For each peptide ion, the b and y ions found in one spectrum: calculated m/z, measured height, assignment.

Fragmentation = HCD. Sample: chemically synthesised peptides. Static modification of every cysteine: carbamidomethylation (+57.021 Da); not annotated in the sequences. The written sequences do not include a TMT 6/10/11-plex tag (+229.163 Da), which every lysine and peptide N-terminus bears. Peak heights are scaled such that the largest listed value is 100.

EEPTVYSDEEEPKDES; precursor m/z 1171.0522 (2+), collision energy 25
359.213 <14> = b1;
488.255 <75> = b2;
686.356 <8> = b4;
785.424 <35> = b5;
804.430 <73> = y5;
927.428 <7> = y14^2;
933.473 <17> = y6;
948.488 <16> = b6;
991.949 <10> = y15^2;
996.496 <17> = b13^2;
1035.520 <10> = b7;
1054.010 <100> = b14^2;
1062.515 <8> = y7;
1118.531 <36> = b15^2;
1150.547 <37> = b8;
1191.558 <29> = y8;
1393.617 <8> = y10;
1537.674 <10> = b11;
1556.680 <6> = y11

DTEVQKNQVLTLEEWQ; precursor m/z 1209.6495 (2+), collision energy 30
147.076 <11> = y1;
333.156 <21> = y2;
345.197 <17> = b1;
446.245 <4> = b2;
462.198 <3> = y3;
575.287 <12> = b3;
591.241 <3> = y4;
674.356 <9> = b4;
701.391 <27> = b8^2;
704.325 <3> = y5;
750.925 <48> = b9^2;
802.414 <6> = b5;
805.373 <4> = y6;
807.467 <56> = b10^2;
857.991 <50> = b11^2;
914.533 <27> = b12^2;
918.457 <3> = y7;
979.054 <59> = b13^2;
1043.575 <100> = b14^2;
1136.615 <27> = b15^2;
1159.672 <5> = b6;
1273.715 <4> = b7;
1401.774 <5> = b8;
1500.842 <7> = b9;
1613.926 <6> = b10;
1616.885 <1> = y11;
1714.974 <2> = b11

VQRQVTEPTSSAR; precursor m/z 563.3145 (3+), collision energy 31
175.119 <43> = y1;
246.156 <3> = y2;
307.203 <38> = b3^2;
309.664 <20> = y6^2;
329.239 <7> = b1;
371.232 <10> = b4^2;
420.220 <6> = y4;
420.766 <8> = b5^2;
457.297 <9> = b2;
471.290 <11> = b6^2;
521.268 <7> = y5;
535.811 <87> = b7^2;
584.338 <6> = b8^2;
618.321 <100> = y6;
634.862 <17> = b9^2;
678.378 <18> = b10^2;
680.352 <11> = y12^2;
721.894 <28> = b11^2;
747.363 <15> = y7;
757.412 <33> = b12^2;
848.411 <30> = y8;
947.479 <10> = y9;
1070.616 <6> = b7;
1075.538 <16> = y10

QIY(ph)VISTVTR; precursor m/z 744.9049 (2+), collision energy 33
175.119 <67> = y1;
276.167 <24> = y2;
358.229 <100> = b1;
375.235 <19> = y3;
471.313 <32> = b2;
476.283 <20> = y4;
563.315 <30> = y5;
676.399 <16> = y6;
714.343 <24> = b3;
775.467 <11> = y7;
813.411 <36> = b4;
926.495 <33> = b5;
1013.527 <7> = b6;
1018.497 <25> = y8;
1114.575 <6> = b7;
1131.581 <47> = y9;
1213.643 <4> = b8